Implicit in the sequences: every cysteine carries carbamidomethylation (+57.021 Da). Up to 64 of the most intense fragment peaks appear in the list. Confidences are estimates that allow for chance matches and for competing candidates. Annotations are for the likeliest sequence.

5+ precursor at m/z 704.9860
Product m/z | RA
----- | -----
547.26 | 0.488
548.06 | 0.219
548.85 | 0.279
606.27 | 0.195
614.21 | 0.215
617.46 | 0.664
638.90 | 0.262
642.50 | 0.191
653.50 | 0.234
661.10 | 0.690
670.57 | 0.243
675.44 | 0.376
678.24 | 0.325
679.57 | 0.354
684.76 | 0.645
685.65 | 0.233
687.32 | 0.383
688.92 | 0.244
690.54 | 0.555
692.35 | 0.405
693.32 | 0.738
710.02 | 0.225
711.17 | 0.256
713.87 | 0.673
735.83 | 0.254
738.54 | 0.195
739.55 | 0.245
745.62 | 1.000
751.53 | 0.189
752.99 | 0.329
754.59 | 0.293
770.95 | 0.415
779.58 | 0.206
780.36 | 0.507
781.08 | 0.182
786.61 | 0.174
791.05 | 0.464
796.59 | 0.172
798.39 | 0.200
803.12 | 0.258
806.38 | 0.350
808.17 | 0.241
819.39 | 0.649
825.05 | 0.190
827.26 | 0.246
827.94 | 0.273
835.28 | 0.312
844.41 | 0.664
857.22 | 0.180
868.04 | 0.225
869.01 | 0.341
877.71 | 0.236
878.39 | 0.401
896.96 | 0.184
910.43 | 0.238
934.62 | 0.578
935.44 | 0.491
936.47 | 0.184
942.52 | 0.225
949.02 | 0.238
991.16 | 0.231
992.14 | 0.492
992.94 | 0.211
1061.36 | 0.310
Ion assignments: 547.26 y4 | 548.06 y4 isotope | 678.24 y5 | 806.38 y6 | 878.39 b16++ | 934.62 b17++ or y7 | 991.16 b18++
Interpretation: IIAPPERKYSVWIGGSILASLSTFQQMWITK (prob. 90%)
Modified residues: none
Elemental formula: C165H258N40O43S
Calculated mass: 3519.8952 Da
Precursor mass error: -0.5 ppm
Matched intensity: 12%
Bonds covered: 5 of 30
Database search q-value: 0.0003
Measured neutral mass: 3519.894 Da

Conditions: Proteolytic enzyme: trypsin. Fragmentation technique: CID. MS2 resolution: low (0.5 m/z tolerance).